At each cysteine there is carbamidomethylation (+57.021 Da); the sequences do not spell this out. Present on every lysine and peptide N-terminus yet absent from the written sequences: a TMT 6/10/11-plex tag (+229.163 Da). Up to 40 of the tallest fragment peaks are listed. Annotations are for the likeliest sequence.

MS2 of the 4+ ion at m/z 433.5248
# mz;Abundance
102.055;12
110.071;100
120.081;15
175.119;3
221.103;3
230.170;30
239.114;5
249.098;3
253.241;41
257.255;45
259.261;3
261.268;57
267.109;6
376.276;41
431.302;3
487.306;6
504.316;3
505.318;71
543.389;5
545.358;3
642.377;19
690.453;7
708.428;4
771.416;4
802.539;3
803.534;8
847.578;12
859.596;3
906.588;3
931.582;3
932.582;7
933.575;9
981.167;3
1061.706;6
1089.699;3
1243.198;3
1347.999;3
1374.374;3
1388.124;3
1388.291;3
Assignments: 110.07 H immonium, 505.32 y2, 376.28 y1, 230.17 whole tag, 642.38 y3, 120.08 F immonium, 102.06 E immonium, 847.58 b3, 267.11 internal EH, 487.31 y2-18, 1061.71 a5, 239.11 internal EH-28, 771.42 y4, 1089.70 b5, 249.10 internal EH-18, 545.36 b5^2
Peptide matches: {"KIFLEHEK": "99%"}
Modifications: only the fixed ones
Formula: C73[13C]12H138N15[15N]3O19
Protein: Talin (MGAL_10B081162, A0A8B6F0P5)
Residues: 282-289
Taxon: Mytilus galloprovincialis

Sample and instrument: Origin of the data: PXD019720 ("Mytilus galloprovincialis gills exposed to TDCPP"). The sample comes from Mytilus galloprovincialis. Sample details: run type: fraction series; material: gills; mixed conditions: control, solvent control (acetone) and TDCPP 10 µg/L at 7 and 28 days; extract: high pH reversed-phase peptide fraction; fraction: fraction 6. Protein cleavage by trypsin. Acquisition instrument: LTQ Orbitrap Elite.